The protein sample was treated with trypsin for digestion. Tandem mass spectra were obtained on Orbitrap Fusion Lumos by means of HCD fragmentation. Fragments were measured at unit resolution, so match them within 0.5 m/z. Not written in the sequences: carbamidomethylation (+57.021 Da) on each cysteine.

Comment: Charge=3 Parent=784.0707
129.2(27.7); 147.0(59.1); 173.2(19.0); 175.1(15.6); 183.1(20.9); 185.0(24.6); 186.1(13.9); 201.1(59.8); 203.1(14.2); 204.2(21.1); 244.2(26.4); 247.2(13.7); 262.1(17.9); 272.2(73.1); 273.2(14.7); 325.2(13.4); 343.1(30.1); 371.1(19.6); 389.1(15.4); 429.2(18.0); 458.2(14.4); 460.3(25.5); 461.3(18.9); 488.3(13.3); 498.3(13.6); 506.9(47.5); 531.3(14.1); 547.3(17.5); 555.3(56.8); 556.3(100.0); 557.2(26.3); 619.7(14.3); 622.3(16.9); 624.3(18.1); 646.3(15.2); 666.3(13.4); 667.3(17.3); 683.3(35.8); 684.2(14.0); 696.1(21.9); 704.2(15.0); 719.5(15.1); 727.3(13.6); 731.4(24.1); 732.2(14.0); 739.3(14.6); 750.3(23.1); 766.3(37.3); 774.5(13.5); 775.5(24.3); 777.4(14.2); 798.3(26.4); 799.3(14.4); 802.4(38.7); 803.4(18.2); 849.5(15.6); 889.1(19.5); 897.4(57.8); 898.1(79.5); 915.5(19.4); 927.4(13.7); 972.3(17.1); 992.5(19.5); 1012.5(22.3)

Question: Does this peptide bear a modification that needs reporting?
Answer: Negative.

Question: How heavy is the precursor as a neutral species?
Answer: Computed: 2349.190 Da. Method: (m/z − 1.00728) × 3.

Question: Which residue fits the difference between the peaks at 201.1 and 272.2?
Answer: Peak-to-peak difference 71.1; matches alanine (A), residue mass 71.0.

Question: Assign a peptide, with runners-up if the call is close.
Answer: AEAVADPRVEAAASPIAEAAANQK (prob. 0.99)

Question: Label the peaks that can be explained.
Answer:
147.0  y1
173.2  a2
183.1  b2-H2O
201.1  b2
244.2  a3
272.2  b3
371.1  b4 or y3-H2O
389.1  y3
458.2  y9++
460.3  y4
506.9  y10++
531.3  y5
555.3  b11++
731.4  y7
732.2  y7 iso1
802.4  y8
803.4  y8 iso1
849.5  y17++
897.4  y18++
915.5  y9
1012.5  y10

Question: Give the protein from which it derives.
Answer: Coiled-coil domain-containing protein 8 homolog (Ccdc8, D3YZV8), residues 448 to 471.

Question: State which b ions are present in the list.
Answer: b2, b3 and b11.

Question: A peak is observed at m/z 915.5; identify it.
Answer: m/z 915.5 = y9; the last 9 residues (IAEAAANQK), charge 1+.

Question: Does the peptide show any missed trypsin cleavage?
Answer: The peptide has 1, after R8.